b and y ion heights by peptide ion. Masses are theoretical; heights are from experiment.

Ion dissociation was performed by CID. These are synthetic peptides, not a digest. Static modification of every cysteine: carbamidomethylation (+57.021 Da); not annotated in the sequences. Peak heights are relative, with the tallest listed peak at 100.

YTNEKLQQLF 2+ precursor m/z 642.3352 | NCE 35
265.12 (8) <b2+>
279.17 (18) <y2+>
375.20 (1) <b6++>
379.16 (2) <b3+>
407.23 (12) <y3+>
439.22 (2) <b7++>
453.26 (1) <y7++>
503.25 (42) <b8++>
508.20 (26) <b4+>
510.28 (4) <y8++>
535.29 (9) <y4+>
559.80 (100) <b9++>
636.30 (1) <b5+>
648.37 (2) <y5+>
749.38 (22) <b6+>
776.47 (14) <y6+>
877.44 (45) <b7+>
905.51 (5) <y7+>
1005.50 (55) <b8+>
1019.55 (27) <y8+>
1118.58 (7) <b9+>
1120.60 (2) <y9+>

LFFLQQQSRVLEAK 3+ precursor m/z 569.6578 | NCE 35
218.15 (2) <y2+>
261.16 (8) <b2+>
280.18 (1) <y5++>
347.19 (1) <y3+>
358.23 (1) <y6++>
401.74 (1) <y7++>
408.23 (3) <b3+>
460.28 (1) <y4+>
465.77 (1) <y8++>
521.31 (2) <b4+>
529.80 (6) <y9++>
559.34 (1) <y5+>
593.83 (7) <y10++>
624.35 (1) <b10++>
649.37 (1) <b5+>
650.37 (15) <y11++>
680.89 (1) <b11++>
715.45 (1) <y6+>
723.91 (100) <y12++>
745.41 (3) <b12++>
777.43 (1) <b6+>
780.93 (1) <b13++>
797.44 (8) <y13++>
802.48 (1) <y7+>
905.49 (1) <b7+>
992.52 (1) <b8+>
1058.60 (1) <y9+>
1148.62 (1) <b9+>
1247.69 (1) <b10+>
1360.77 (1) <b11+>

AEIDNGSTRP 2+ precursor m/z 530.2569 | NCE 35
201.09 (25) <b2+>
259.14 (1) <y5++>
272.17 (8) <y2+>
314.17 (9) <b3+>
316.16 (1) <y6++>
373.22 (9) <y3+>
429.20 (9) <b4+>
430.22 (59) <y8++>
460.25 (9) <y4+>
472.73 (100) <b9++>
494.74 (9) <y9++>
517.27 (20) <y5+>
543.24 (4) <b5+>
600.26 (7) <b6+>
631.32 (14) <y6+>
687.29 (3) <b7+>
746.34 (34) <y7+>
788.34 (6) <b8+>
859.43 (39) <y8+>
944.44 (89) <b9+>

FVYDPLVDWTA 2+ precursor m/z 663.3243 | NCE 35
191.10 (2) <y2+>
247.14 (6) <b2+>
377.18 (7) <y3+>
410.21 (5) <b3+>
492.21 (42) <y4+>
525.23 (16) <b4+>
591.28 (6) <y5+>
622.29 (1) <b5+>
735.37 (9) <b6+>
801.41 (20) <y7+>
834.44 (100) <b7+>
916.44 (7) <y8+>
949.47 (11) <b8+>
1079.50 (2) <y9+>
1135.55 (17) <b9+>
1178.57 (2) <y10+>
1236.59 (1) <b10+>

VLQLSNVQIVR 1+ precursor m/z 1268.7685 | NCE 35
387.27 (4) <y3+>
454.30 (10) <b4+>
515.33 (8) <y4+>
541.33 (9) <b5+>
614.40 (33) <y5+>
655.38 (44) <b6+>
728.44 (32) <y6+>
754.45 (100) <b7+>
815.47 (42) <y7+>
882.50 (36) <b8+>
928.56 (40) <y8+>
995.59 (51) <b9+>
1056.62 (46) <y9+>
1094.66 (22) <b10+>
1169.70 (17) <y10+>

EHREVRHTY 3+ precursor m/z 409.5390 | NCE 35
182.08 (8) <y1+>
267.11 (2) <b2+>
276.63 (3) <b4++>
283.13 (28) <y2+>
288.65 (3) <y4++>
338.18 (100) <y5++>
472.74 (36) <b7++>
480.75 (4) <y7++>
523.27 (50) <b8++>
549.28 (7) <y8++>
552.25 (30) <b4+>
576.29 (3) <y4+>

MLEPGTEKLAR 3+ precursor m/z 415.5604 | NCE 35
175.12 (5) <y1+>
180.12 (1) <y3++>
244.17 (3) <y4++>
245.13 (23) <b2+>
246.16 (2) <y2+>
359.22 (6) <y6++>
359.24 (6) <y3+>
374.17 (9) <b3+>
387.73 (15) <y7++>
436.25 (54) <y8++>
471.23 (2) <b4+>
487.34 (3) <y4+>
500.77 (100) <y9++>
528.25 (2) <b5+>
535.78 (2) <b10++>
557.32 (81) <y10++>
616.38 (1) <y5+>
629.30 (3) <b6+>
717.43 (1) <y6+>
774.45 (1) <y7+>
871.50 (1) <y8+>
886.43 (1) <b8+>

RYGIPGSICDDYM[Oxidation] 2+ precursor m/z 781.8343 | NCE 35
320.17 (1) <b2+>
329.12 (2) <y2+>
366.20 (1) <b7++>
377.19 (6) <b3+>
444.14 (1) <y3+>
490.28 (86) <b4+>
559.17 (2) <y4+>
560.27 (1) <b10++>
587.33 (1) <b5+>
617.78 (1) <b11++>
644.35 (2) <b6+>
699.31 (5) <b12++>
719.20 (11) <y5+>
731.38 (5) <b7+>
832.29 (4) <y6+>
844.47 (16) <b8+>
919.32 (1) <y7+>
976.34 (1) <y8+>
1004.50 (4) <b9+>
1073.39 (100) <y9+>
1119.53 (3) <b10+>
1186.48 (1) <y10+>
1234.55 (4) <b11+>
1243.50 (1) <y11+>
1397.62 (8) <b12+>
1406.56 (1) <y12+>

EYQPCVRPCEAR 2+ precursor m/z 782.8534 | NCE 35
246.16 (29) <y2+>
293.11 (1) <b2+>
375.20 (2) <y3+>
394.70 (1) <y6++>
421.17 (2) <b3+>
444.23 (2) <y7++>
467.22 (1) <b7++>
515.74 (2) <b8++>
518.22 (1) <b4+>
524.24 (1) <y8++>
535.23 (1) <y4+>
572.77 (22) <y9++>
595.76 (1) <b9++>
632.28 (36) <y5+>
636.80 (3) <y10++>
660.28 (1) <b10++>
678.26 (1) <b5+>
695.80 (2) <b11++>
718.33 (100) <y11++>
777.32 (1) <b6+>
788.38 (1) <y6+>
887.45 (2) <y7+>
933.42 (13) <b7+>
1030.48 (4) <b8+>
1047.48 (1) <y8+>
1144.54 (4) <y9+>
1190.51 (5) <b9+>
1272.59 (1) <y10+>
1319.55 (50) <b10+>
1390.59 (10) <b11+>

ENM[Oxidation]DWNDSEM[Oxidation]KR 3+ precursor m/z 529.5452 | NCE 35
175.12 (1) <y1+>
225.63 (1) <y3++>
244.09 (1) <b2+>
290.15 (2) <y4++>
303.21 (1) <y2+>
333.67 (20) <y5++>
391.13 (18) <b3+>
391.18 (18) <y6++>
448.20 (3) <y7++>
450.25 (3) <y3+>
506.16 (7) <b4+>
541.24 (54) <y8++>
579.29 (1) <y4+>
598.75 (100) <y9++>
666.32 (2) <y5+>
672.27 (38) <y10++>
692.23 (1) <b5+>
706.76 (1) <b11++>
729.29 (3) <y11++>
781.35 (1) <y6+>
806.28 (1) <b6+>
895.39 (1) <y7+>
921.30 (1) <b7+>
1008.34 (1) <b8+>
1081.47 (1) <y8+>
1137.38 (1) <b9+>